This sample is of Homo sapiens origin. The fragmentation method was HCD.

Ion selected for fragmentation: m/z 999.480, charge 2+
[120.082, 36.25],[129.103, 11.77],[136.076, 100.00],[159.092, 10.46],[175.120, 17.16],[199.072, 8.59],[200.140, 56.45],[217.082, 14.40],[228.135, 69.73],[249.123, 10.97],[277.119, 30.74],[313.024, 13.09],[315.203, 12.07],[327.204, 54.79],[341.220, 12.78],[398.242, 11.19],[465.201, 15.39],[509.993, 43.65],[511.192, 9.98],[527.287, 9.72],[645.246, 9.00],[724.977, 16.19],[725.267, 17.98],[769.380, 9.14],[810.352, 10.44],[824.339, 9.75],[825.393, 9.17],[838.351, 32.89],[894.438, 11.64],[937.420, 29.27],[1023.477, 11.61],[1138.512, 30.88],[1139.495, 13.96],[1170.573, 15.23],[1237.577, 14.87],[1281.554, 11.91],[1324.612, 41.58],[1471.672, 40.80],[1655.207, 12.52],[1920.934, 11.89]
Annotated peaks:
y9: 894.438
y10 +E: 1023.477
y11 +D: 1138.512
y12 +V: 1237.577
y13 +S: 1324.612
y14 +F: 1471.672
b2 +NI: 228.135
b3 +V: 327.204
b4 +A: 398.242
b5 +E: 527.287
y1-H2O: 129.103
a2: 200.140
int EF-CO: 249.123
int EF: 277.119
Imm-F: 120.082
Sequence: NIVAEFSVDETGQMSATAK
Confidence: very high
PTMs: none
Monoisotopic mass: 1996.9412 Da
Share of listed intensity explained: 49%
Cleavages seen: 9 of 18
From protein: Retinol-binding protein 4 (RBP4, P02753)
Species: Homo sapiens
Precursor neutral mass: 1996.945 Da